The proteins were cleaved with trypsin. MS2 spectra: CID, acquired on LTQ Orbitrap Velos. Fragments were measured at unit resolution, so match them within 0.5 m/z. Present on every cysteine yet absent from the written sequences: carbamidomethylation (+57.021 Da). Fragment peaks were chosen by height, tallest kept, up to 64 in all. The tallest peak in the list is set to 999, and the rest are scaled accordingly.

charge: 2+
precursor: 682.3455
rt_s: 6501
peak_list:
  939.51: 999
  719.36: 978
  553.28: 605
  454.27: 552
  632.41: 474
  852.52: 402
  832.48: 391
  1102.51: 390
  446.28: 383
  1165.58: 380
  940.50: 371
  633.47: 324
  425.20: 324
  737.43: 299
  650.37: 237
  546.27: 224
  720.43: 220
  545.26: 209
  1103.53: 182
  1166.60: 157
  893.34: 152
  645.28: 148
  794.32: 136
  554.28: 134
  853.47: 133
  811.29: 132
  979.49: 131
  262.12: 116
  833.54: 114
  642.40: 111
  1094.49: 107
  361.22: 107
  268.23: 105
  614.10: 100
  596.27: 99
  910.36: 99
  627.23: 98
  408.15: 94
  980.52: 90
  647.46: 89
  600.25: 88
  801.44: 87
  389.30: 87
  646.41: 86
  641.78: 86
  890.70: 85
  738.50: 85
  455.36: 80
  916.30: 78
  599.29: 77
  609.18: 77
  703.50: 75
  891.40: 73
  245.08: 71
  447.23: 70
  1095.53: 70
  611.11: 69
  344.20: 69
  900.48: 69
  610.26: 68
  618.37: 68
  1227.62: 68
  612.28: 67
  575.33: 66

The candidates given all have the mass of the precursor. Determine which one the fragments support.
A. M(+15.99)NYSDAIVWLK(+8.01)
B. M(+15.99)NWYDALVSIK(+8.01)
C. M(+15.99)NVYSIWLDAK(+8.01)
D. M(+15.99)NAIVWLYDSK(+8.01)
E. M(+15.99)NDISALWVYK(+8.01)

Final answer: A, M(+15.99)NYSDAIVWLK(+8.01). b and y ions with a match: 13 for A, 8 for B, 7 for C, 6 for D and 3 for E.

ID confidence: confident
Peaks accounted for: b(2)-NH3 (245.08), b(2) (262.12), y(2) (268.23), b(3)-NH3 (408.15), b(3) (425.20), y(3) (454.27), y(3) 13C (455.36), y(4) (553.28), y(4) 13C (554.28), b(5)-H2O (609.18), b(5) (627.23), y(6) (737.43), y(6) 13C (738.50), b(7)-NH3 (794.32), b(7) (811.29), y(7) (852.52), y(7) 13C (853.47), b(8)-NH3 (893.34), b(8) (910.36), y(8) (939.51), y(8) 13C (940.50), y(9) (1102.51), y(9) 13C (1103.53)